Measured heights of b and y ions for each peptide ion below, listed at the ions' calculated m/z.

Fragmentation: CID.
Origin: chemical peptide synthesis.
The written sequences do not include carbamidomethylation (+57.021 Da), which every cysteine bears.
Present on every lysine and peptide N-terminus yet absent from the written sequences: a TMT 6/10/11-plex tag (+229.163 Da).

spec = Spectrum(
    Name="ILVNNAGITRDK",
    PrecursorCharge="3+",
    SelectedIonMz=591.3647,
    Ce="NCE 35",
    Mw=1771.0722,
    data=[
    (324.206,1,"y(3)^2+"),
    (343.254,17,"b(1)"),
    (376.276,41,"y(1)"),
    (431.271,3,"y(5)^2+"),
    (456.338,22,"b(2)"),
    (459.782,5,"y(6)^2+"),
    (491.303,20,"y(2)"),
    (495.301,7,"y(7)^2+"),
    (552.322,8,"y(8)^2+"),
    (555.407,20,"b(3)"),
    (609.344,16,"y(9)^2+"),
    (641.396,11,"b(10)^2+"),
    (647.404,3,"y(3)"),
    (658.878,36,"y(10)^2+"),
    (669.450,17,"b(4)"),
    (698.909,51,"b(11)^2+"),
    (715.420,100,"y(11)^2+"),
    (748.451,4,"y(4)"),
    (783.493,14,"b(5)"),
    (854.530,7,"b(6)"),
    (911.551,18,"b(7)"),
    (918.557,5,"y(6)"),
    (989.594,3,"y(7)"),
    (1024.635,8,"b(8)"),
    (1103.637,1,"y(8)"),
    (1125.683,1,"b(9)"),
    (1217.680,1,"y(9)")
]
)

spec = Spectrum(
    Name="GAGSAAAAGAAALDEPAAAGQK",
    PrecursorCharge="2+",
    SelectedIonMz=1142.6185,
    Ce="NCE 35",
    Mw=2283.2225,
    data=[
    (358.229,4,"b(2)"),
    (376.276,9,"y(1)"),
    (415.250,4,"b(3)"),
    (502.282,14,"b(4)"),
    (504.334,3,"y(2)"),
    (561.356,20,"y(3)"),
    (573.319,19,"b(5)"),
    (632.393,18,"y(4)"),
    (644.357,33,"b(6)"),
    (703.430,13,"y(5)"),
    (715.394,48,"b(7)"),
    (774.467,5,"y(6)"),
    (785.425,2,"y(15)^2+"),
    (786.431,42,"b(8)"),
    (843.452,19,"b(9)"),
    (856.462,1,"y(17)^2+"),
    (871.520,84,"y(7)"),
    (914.489,33,"b(10)"),
    (964.008,2,"y(20)^2+"),
    (985.526,37,"b(11)"),
    (999.526,6,"y(21)^2+"),
    (1000.562,91,"y(8)"),
    (1056.564,51,"b(12)"),
    (1115.589,40,"y(9)"),
    (1169.648,29,"b(13)"),
    (1228.673,25,"y(10)"),
    (1284.675,100,"b(14)"),
    (1299.711,37,"y(11)"),
    (1370.748,28,"y(12)"),
    (1413.717,54,"b(15)"),
    (1441.785,9,"y(13)"),
    (1498.806,34,"y(14)"),
    (1569.843,24,"y(15)"),
    (1581.807,9,"b(17)"),
    (1640.880,16,"y(16)"),
    (1652.844,11,"b(18)"),
    (1711.918,8,"y(17)"),
    (1723.881,13,"b(19)"),
    (1780.903,3,"b(20)"),
    (1782.955,4,"y(18)"),
    (1869.987,2,"y(19)"),
    (1908.961,5,"b(21)"),
    (1927.008,6,"y(20)")
]
)

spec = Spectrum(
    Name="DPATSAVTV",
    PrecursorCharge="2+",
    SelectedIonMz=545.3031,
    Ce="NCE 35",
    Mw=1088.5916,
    data=[
    (219.134,39,"y(2)"),
    (318.202,5,"y(3)"),
    (345.197,3,"b(1)"),
    (476.271,8,"y(5)"),
    (513.287,32,"b(3)"),
    (614.335,3,"b(4)"),
    (701.367,3,"b(5)"),
    (772.404,18,"b(6)"),
    (871.472,100,"b(7)")
]
)

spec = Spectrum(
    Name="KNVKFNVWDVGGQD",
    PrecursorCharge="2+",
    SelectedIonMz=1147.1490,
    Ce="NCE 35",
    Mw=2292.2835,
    data=[
    (587.428,2,"b(1)"),
    (701.471,2,"b(2)"),
    (759.492,10,"b(7)^2+"),
    (800.539,2,"b(3)"),
    (852.532,6,"b(8)^2+"),
    (910.045,100,"b(9)^2+"),
    (959.580,17,"b(10)^2+"),
    (988.090,8,"b(11)^2+"),
    (1016.601,7,"b(12)^2+"),
    (1080.630,19,"b(13)^2+"),
    (1157.797,2,"b(4)"),
    (1304.866,2,"b(5)"),
    (1418.909,2,"b(6)"),
    (1493.759,1,"y(11)"),
    (1517.977,3,"b(7)"),
    (1819.083,1,"b(9)")
]
)

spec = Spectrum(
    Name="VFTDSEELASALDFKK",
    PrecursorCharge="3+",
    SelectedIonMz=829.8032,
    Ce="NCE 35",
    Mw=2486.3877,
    data=[
    (329.239,20,"b(1)"),
    (367.270,3,"y(2)^2+"),
    (376.276,24,"y(1)"),
    (440.805,97,"y(3)^2+"),
    (476.307,12,"b(2)"),
    (498.318,14,"y(4)^2+"),
    (554.860,14,"y(5)^2+"),
    (577.355,9,"b(3)"),
    (590.379,9,"y(6)^2+"),
    (633.895,26,"y(7)^2+"),
    (669.413,20,"y(8)^2+"),
    (692.382,79,"b(4)"),
    (725.955,26,"y(9)^2+"),
    (733.534,26,"y(2)"),
    (779.414,13,"b(5)"),
    (790.477,13,"y(10)^2+"),
    (854.998,5,"y(11)^2+"),
    (880.602,42,"y(3)"),
    (898.514,100,"y(12)^2+"),
    (908.456,22,"b(6)"),
    (956.027,16,"y(13)^2+"),
    (995.629,41,"y(4)"),
    (1006.551,24,"y(14)^2+"),
    (1037.499,59,"b(7)"),
    (1056.567,34,"b(15)^2+"),
    (1080.085,84,"y(15)^2+"),
    (1108.713,29,"y(5)"),
    (1150.583,21,"b(8)"),
    (1179.750,14,"y(6)"),
    (1221.620,18,"b(9)"),
    (1266.782,21,"y(7)"),
    (1308.652,5,"b(10)"),
    (1337.819,11,"y(8)"),
    (1379.689,3,"b(11)"),
    (1450.903,1,"y(9)"),
    (1492.773,4,"b(12)"),
    (1579.946,1,"y(10)"),
    (1607.800,24,"b(13)"),
    (1754.869,3,"b(14)")
]
)

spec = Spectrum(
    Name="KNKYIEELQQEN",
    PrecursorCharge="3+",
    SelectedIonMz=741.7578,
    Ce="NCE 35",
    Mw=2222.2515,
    data=[
    (390.162,2,"y(3)"),
    (529.868,5,"b(3)^2+"),
    (587.428,2,"b(1)"),
    (611.400,6,"b(4)^2+"),
    (631.305,2,"y(5)"),
    (667.942,13,"b(5)^2+"),
    (796.984,53,"b(7)^2+"),
    (853.526,60,"b(8)^2+"),
    (917.556,100,"b(9)^2+"),
    (981.585,39,"b(10)^2+"),
    (1046.106,16,"b(11)^2+")
]
)

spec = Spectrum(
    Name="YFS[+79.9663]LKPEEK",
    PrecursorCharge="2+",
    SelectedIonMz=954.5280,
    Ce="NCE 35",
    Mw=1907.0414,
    data=[
    (376.276,21,"y(1)"),
    (393.234,6,"b(1)"),
    (505.318,14,"y(2)"),
    (540.302,12,"b(2)"),
    (544.839,2,"y(5)^2+"),
    (601.381,4,"y(6)^2+"),
    (634.361,1,"y(3)"),
    (637.851,1,"b(6)^2+"),
    (684.881,2,"y(7)^2+"),
    (707.300,2,"b(3)"),
    (731.414,100,"y(4)"),
    (758.415,1,"y(8)^2+"),
    (766.894,19,"b(8)^2+"),
    (820.384,2,"b(4)"),
    (1088.672,20,"y(5)"),
    (1177.642,53,"b(5)"),
    (1201.756,25,"y(6)"),
    (1368.754,4,"y(7)"),
    (1403.738,6,"b(7)"),
    (1515.822,2,"y(8)"),
    (1532.780,7,"b(8)")
]
)

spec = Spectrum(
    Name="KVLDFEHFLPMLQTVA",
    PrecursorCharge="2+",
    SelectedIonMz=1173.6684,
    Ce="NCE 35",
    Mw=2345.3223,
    data=[
    (531.314,2,"y(5)"),
    (578.813,2,"y(10)^2+"),
    (587.428,9,"b(1)"),
    (643.334,3,"y(11)^2+"),
    (662.354,1,"y(6)"),
    (686.497,12,"b(2)"),
    (716.868,2,"y(12)^2+"),
    (737.927,31,"b(8)^2+"),
    (759.407,33,"y(7)"),
    (774.382,3,"y(13)^2+"),
    (794.469,36,"b(9)^2+"),
    (799.581,16,"b(3)"),
    (830.924,3,"y(14)^2+"),
    (842.995,19,"b(10)^2+"),
    (872.491,7,"y(8)"),
    (880.458,4,"y(15)^2+"),
    (908.515,31,"b(11)^2+"),
    (914.608,60,"b(4)"),
    (965.057,28,"b(12)^2+"),
    (1019.559,9,"y(9)"),
    (1029.087,60,"b(13)^2+"),
    (1061.676,9,"b(5)"),
    (1079.610,30,"b(14)^2+"),
    (1129.145,100,"b(15)^2+"),
    (1156.618,13,"y(10)"),
    (1190.719,20,"b(6)"),
    (1327.777,13,"b(7)"),
    (1432.729,13,"y(12)"),
    (1474.846,29,"b(8)"),
    (1547.756,1,"y(13)"),
    (1587.930,56,"b(9)"),
    (1660.840,2,"y(14)"),
    (1684.983,2,"b(10)"),
    (1759.909,2,"y(15)"),
    (1816.023,1,"b(11)"),
    (1929.107,3,"b(12)")
]
)

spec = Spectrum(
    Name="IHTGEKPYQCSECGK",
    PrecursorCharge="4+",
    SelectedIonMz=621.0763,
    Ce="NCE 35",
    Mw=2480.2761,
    data=[
    (291.184,2,"b(3)^2+"),
    (297.168,23,"y(3)^2+"),
    (343.254,4,"b(1)"),
    (361.689,4,"y(4)^2+"),
    (375.566,8,"b(6)^3+"),
    (376.276,15,"y(1)"),
    (384.216,5,"b(5)^2+"),
    (405.205,4,"y(5)^2+"),
    (407.917,2,"b(7)^3+"),
    (433.297,90,"y(2)"),
    (462.271,7,"b(8)^3+"),
    (480.313,9,"b(2)"),
    (485.220,11,"y(6)^2+"),
    (504.957,23,"b(9)^3+"),
    (549.250,49,"y(7)^2+"),
    (558.301,47,"b(10)^3+"),
    (562.845,85,"b(6)^2+"),
    (572.293,5,"y(10)^3+"),
    (581.361,47,"b(3)"),
    (587.312,66,"b(11)^3+"),
    (593.328,100,"y(3)"),
    (611.371,2,"b(7)^2+"),
    (630.781,71,"y(8)^2+"),
    (634.315,1,"y(12)^3+"),
    (638.382,2,"b(4)"),
    (667.997,11,"y(13)^3+"),
    (679.308,26,"y(9)^2+"),
    (683.669,46,"b(13)^3+"),
    (692.903,27,"b(8)^2+"),
    (702.676,9,"b(14)^3+"),
    (713.684,1,"y(14)^3+"),
    (722.370,35,"y(4)"),
    (756.932,58,"b(9)^2+"),
    (767.425,4,"b(5)"),
    (809.402,18,"y(5)"),
    (836.948,21,"b(10)^2+"),
    (857.936,2,"y(10)^2+"),
    (880.464,22,"b(11)^2+"),
    (922.458,1,"y(11)^2+"),
    (944.985,49,"b(12)^2+"),
    (969.433,7,"y(6)")
]
)

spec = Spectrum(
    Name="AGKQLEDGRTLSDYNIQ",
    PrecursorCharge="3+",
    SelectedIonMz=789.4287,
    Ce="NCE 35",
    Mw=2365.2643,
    data=[
    (260.160,2,"y(2)"),
    (422.276,4,"b(4)^2+"),
    (478.818,2,"b(5)^2+"),
    (537.267,2,"y(4)"),
    (543.340,10,"b(6)^2+"),
    (600.853,100,"b(7)^2+"),
    (707.414,6,"b(9)^2+"),
    (715.487,2,"b(3)"),
    (757.938,6,"b(10)^2+"),
    (814.480,6,"b(11)^2+"),
    (857.996,6,"b(12)^2+"),
    (915.510,43,"b(13)^2+"),
    (997.041,14,"b(14)^2+"),
    (1033.539,4,"y(16)^2+"),
    (1054.063,96,"b(15)^2+"),
    (1110.605,82,"b(16)^2+"),
    (1166.580,27,"y(10)"),
    (1200.699,12,"b(7)")
]
)

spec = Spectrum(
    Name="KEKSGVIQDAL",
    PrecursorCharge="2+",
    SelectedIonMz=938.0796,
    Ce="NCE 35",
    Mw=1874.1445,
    data=[
    (580.348,2,"y(9)^2+"),
    (587.428,3,"b(1)"),
    (609.395,5,"b(5)^2+"),
    (644.869,11,"y(10)^2+"),
    (658.377,2,"y(6)"),
    (658.929,17,"b(6)^2+"),
    (715.398,16,"y(7)"),
    (716.471,6,"b(2)"),
    (779.500,21,"b(8)^2+"),
    (837.014,100,"b(9)^2+"),
    (872.532,29,"b(10)^2+"),
    (1073.729,2,"b(3)"),
    (1159.688,5,"y(9)"),
    (1160.761,2,"b(4)"),
    (1217.782,1,"b(5)"),
    (1288.731,3,"y(10)"),
    (1316.850,1,"b(6)"),
    (1429.935,2,"b(7)")
]
)

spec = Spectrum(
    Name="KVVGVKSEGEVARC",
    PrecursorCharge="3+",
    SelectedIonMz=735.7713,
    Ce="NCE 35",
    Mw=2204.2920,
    data=[
    (294.218,2,"b(1)^2+"),
    (317.652,3,"y(5)^2+"),
    (343.752,4,"b(2)^2+"),
    (393.286,7,"b(3)^2+"),
    (406.187,3,"y(3)"),
    (421.797,3,"b(4)^2+"),
    (471.331,2,"b(5)^2+"),
    (505.255,21,"y(4)"),
    (587.428,16,"b(1)"),
    (632.829,12,"y(9)^2+"),
    (634.298,5,"y(5)"),
    (649.960,21,"b(6)^2+"),
    (682.364,100,"y(10)^2+"),
    (686.497,14,"b(2)"),
    (691.319,33,"y(6)"),
    (693.476,12,"b(7)^2+"),
    (710.874,18,"y(11)^2+"),
    (757.997,30,"b(8)^2+"),
    (760.409,9,"y(12)^2+"),
    (785.565,11,"b(3)"),
    (786.508,11,"b(9)^2+"),
    (809.943,16,"y(13)^2+"),
    (820.362,6,"y(7)"),
    (842.586,7,"b(4)"),
    (851.029,47,"b(10)^2+"),
    (900.564,19,"b(11)^2+"),
    (907.394,16,"y(8)"),
    (936.082,21,"b(12)^2+"),
    (941.655,6,"b(5)"),
    (1014.133,4,"b(13)^2+"),
    (1264.652,3,"y(9)"),
    (1363.720,2,"y(10)"),
    (1420.742,4,"y(11)"),
    (1519.810,2,"y(12)"),
    (1618.878,1,"y(13)")
]
)

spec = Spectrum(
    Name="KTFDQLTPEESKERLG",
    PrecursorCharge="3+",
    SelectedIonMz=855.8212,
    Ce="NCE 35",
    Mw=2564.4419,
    data=[
    (294.218,1,"b(1)^2+"),
    (345.224,10,"y(3)"),
    (418.276,4,"b(3)^2+"),
    (459.782,16,"y(6)^2+"),
    (474.267,2,"y(4)"),
    (475.789,91,"b(4)^2+"),
    (524.303,14,"y(7)^2+"),
    (539.818,41,"b(5)^2+"),
    (587.428,12,"b(1)"),
    (588.825,4,"y(8)^2+"),
    (596.361,20,"b(6)^2+"),
    (637.351,65,"y(9)^2+"),
    (646.884,36,"b(7)^2+"),
    (688.476,21,"b(2)"),
    (695.411,2,"b(8)^2+"),
    (744.417,8,"y(11)^2+"),
    (759.932,6,"b(9)^2+"),
    (808.446,100,"y(12)^2+"),
    (824.453,24,"b(10)^2+"),
    (831.525,7,"y(5)"),
    (835.544,15,"b(3)"),
    (865.960,1,"y(13)^2+"),
    (918.557,9,"y(6)"),
    (939.494,6,"y(14)^2+"),
    (950.571,90,"b(4)"),
    (990.018,4,"y(15)^2+"),
    (1046.598,2,"b(12)^2+"),
    (1047.600,10,"y(7)"),
    (1078.630,8,"b(5)"),
    (1111.120,25,"b(13)^2+"),
    (1176.642,5,"y(8)"),
    (1191.714,9,"b(6)"),
    (1273.695,54,"y(9)"),
    (1292.761,10,"b(7)"),
    (1374.743,10,"y(10)"),
    (1487.827,2,"y(11)"),
    (1518.857,5,"b(9)"),
    (1615.885,6,"y(12)"),
    (1647.899,4,"b(10)"),
    (1979.028,1,"y(15)")
]
)